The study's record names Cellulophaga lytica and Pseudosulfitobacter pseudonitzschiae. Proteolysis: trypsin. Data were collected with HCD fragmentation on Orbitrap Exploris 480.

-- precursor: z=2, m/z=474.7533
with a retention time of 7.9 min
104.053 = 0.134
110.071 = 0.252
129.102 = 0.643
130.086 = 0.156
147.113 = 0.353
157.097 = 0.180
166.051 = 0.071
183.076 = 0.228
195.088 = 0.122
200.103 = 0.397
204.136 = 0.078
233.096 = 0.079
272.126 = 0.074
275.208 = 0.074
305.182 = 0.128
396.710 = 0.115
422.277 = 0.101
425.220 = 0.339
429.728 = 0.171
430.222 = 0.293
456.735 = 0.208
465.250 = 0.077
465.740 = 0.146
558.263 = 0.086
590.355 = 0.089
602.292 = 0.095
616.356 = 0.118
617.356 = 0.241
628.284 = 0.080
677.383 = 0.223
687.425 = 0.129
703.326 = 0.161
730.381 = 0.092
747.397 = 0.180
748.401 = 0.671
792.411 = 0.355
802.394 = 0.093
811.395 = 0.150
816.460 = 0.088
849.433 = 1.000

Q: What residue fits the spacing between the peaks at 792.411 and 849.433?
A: The difference is 57.022, which corresponds to glycine (G), residue mass 57.021.

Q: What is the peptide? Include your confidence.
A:
#1 VGDSSDKIK	0.99

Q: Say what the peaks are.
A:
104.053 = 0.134 [?]
110.071 = 0.252 [?]
129.102 = 0.643 [a2]
130.086 = 0.156 [y1-NH3]
147.113 = 0.353 [y1]
157.097 = 0.180 [b2]
166.051 = 0.071 [?]
183.076 = 0.228 [?]
195.088 = 0.122 [?]
200.103 = 0.397 [?]
204.136 = 0.078 [?]
233.096 = 0.079 [?]
272.126 = 0.074 [b3]
275.208 = 0.074 [?]
305.182 = 0.128 [?]
396.710 = 0.115 [y7²⁺]
422.277 = 0.101 [?]
425.220 = 0.339 [y8²⁺]
429.728 = 0.171 [?]
430.222 = 0.293 [?]
456.735 = 0.208 [?]
465.250 = 0.077 [?]
465.740 = 0.146 [?]
558.263 = 0.086 [?]
590.355 = 0.089 [y5]
602.292 = 0.095 [?]
616.356 = 0.118 [?]
617.356 = 0.241 [?]
628.284 = 0.080 [?]
677.383 = 0.223 [y6]
687.425 = 0.129 [?]
703.326 = 0.161 [?]
730.381 = 0.092 [?]
747.397 = 0.180 [?]
748.401 = 0.671 [?]
792.411 = 0.355 [y7]
802.394 = 0.093 [b8]
811.395 = 0.150 [?]
816.460 = 0.088 [?]
849.433 = 1.000 [y8]

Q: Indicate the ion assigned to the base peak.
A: The ion y8 gives the peak at m/z 849.433; it corresponds to the last 8 residues (GDSSDKIK), charge 1+.

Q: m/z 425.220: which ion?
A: The peak at m/z 425.220 is y8²⁺: the last 8 residues (GDSSDKIK), charge 2+.

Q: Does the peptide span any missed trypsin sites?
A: Missed cleavages: 1; C-terminal to K7.